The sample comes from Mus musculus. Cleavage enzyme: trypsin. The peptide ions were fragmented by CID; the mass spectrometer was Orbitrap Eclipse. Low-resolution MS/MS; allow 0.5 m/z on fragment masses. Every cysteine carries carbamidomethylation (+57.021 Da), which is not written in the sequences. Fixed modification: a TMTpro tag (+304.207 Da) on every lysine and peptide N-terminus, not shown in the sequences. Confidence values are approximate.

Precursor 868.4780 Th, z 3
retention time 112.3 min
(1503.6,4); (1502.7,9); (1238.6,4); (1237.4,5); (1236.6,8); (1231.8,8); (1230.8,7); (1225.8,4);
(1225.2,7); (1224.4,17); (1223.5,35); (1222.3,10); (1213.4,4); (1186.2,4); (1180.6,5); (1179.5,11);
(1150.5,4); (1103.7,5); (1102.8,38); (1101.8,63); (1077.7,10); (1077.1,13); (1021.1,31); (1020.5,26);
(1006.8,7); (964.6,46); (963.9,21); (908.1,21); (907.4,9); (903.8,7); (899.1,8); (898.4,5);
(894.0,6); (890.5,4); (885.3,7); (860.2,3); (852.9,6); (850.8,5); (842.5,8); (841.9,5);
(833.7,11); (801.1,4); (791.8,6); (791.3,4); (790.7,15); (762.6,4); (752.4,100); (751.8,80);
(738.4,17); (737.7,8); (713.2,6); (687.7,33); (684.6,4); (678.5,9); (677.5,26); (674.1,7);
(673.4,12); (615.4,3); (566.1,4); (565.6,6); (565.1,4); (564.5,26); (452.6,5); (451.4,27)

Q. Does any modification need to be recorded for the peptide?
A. None to report.

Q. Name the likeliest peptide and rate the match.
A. FYFQCEGHEPTLLLIK
Confidence: very strong
Also possible: none in contention

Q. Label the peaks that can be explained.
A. y1 (451.4) | y1 iso1 (452.6) | y2 (564.5) | b2 (615.4) | y3 (677.5) | y3 iso1 (678.5) | y9++ (684.6) | b8++ (687.7) | y10++ (713.2) | b9++ (751.8) | b3 (762.6) | y4 (790.7) | b11-H2O++ (841.9) | b4 (890.5) | y5 (903.8) | b12++ (907.4) | b13++ (963.9) | b14++ (1020.5) | y7 (1101.8) | y7 iso1 (1102.8) | b6 (1179.5) | b6 iso1 (1180.6) | y8 (1230.8) | b7 (1236.6) | b7 iso1 (1237.4) | b9 (1502.7) | b9 iso1 (1503.6)

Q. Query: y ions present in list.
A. y1, y2, y3, y4, y5, y7, y8, y9 and y10.

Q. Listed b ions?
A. b2, b3, b4, b6, b7, b8, b9, b12, b13 and b14.

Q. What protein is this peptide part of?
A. TBC1 domain family member 24 (Tbc1d24, Q3UUG6), residues 382 to 397.